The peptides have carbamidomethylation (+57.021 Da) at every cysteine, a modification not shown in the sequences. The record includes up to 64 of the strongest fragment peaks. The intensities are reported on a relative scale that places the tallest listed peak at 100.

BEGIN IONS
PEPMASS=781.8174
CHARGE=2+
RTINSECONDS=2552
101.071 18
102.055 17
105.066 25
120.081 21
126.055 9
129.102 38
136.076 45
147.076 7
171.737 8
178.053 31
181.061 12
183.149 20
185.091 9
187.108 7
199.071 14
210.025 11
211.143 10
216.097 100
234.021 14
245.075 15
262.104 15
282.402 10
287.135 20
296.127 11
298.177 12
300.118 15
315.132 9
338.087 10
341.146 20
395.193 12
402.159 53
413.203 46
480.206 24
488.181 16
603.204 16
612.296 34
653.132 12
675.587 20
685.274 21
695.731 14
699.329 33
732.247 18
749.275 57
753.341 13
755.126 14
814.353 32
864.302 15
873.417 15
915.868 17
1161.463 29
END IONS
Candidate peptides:
- SQADPLSDPDQM[Oxidation]NE (0.98)
Modifications: oxidation on M12
Chemical formula: C61H95N17O29S
Monoisotopic mass: 1561.6202 Da
Intensity explained: 59%
Source protein: Pro-glucagon (GCG, P01275)
Position in protein: 36-49
Precursor neutral mass: 1561.620 Da
Peaks accounted for: Q immonium (101.071) | E immonium (102.055) | int. PL-CO (183.149) | b2-NH3 (199.071) | int. PL (211.143) | b2 (216.097) | y2-NH3 (245.075) | y2 (262.104) | b3 (287.135) | int. PLS (298.177) | int. SDP (300.118) | int. PDQ (341.146) | b4 (402.159) | int. DPLS (413.203) | int. PDQM[Oxidation] (488.181) | b6 (612.296) | y6-CH4SO (685.274) | b7 (699.329) | y6-NH3 (732.247) | y6 (749.275) | b8 (814.353) | y7 (864.302) | y10 (1161.463)

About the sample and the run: The study covers Homo sapiens and Mus musculus. Proteolytic digestion was not part of the sample preparation. Spectra from Q Exactive.